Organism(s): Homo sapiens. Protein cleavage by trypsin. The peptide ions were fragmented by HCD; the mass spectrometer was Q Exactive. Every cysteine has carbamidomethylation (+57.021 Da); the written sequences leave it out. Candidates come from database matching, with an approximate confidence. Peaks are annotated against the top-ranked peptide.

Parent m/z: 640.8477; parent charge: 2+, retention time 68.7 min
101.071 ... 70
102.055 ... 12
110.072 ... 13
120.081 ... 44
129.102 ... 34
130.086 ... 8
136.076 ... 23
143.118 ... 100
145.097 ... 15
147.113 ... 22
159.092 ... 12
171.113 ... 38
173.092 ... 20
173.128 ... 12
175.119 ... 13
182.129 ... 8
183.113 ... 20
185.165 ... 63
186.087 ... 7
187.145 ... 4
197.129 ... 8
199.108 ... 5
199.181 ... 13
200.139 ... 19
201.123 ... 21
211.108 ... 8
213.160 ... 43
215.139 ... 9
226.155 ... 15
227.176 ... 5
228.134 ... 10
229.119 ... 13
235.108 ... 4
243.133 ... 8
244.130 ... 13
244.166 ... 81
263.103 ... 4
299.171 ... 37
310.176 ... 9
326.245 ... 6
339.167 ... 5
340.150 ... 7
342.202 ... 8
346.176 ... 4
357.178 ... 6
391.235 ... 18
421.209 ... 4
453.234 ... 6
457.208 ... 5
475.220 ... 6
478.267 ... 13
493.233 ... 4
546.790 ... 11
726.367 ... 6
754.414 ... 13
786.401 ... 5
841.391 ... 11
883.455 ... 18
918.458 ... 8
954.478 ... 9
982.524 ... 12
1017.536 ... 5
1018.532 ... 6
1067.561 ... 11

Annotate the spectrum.
immonium Q = 101.071, immonium E = 102.055, immonium F = 120.081, y1-18 = 129.102, y1-17 = 130.086, immonium Y = 136.076, a2 = 143.118, y1 = 147.113, b2 = 171.113, int. QV-28 = 200.139, int. VE-28 = 201.123, int. VE-18 = 211.108, int. EI-28 = 215.139, y2-18 = 226.155, int. QV = 228.134, int. VE = 229.119, int. SF = 235.108, int. EI = 243.133, y2 = 244.166, b3 = 299.171, int. QVE-18 = 339.167, int. VEI = 342.202, int. QVE = 357.178, y3 = 391.235, y4 = 478.267, int. EIYS = 493.233, y9-18^2 = 546.790, y6 = 754.414, b7-17 = 786.401, y7 = 883.455, y8 = 982.524

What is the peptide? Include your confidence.
GIQVEIYSFPK (confidence 0.99)

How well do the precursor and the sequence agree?
Compared with the calculated m/z (640.8479), the error amounts to -0.3 ppm.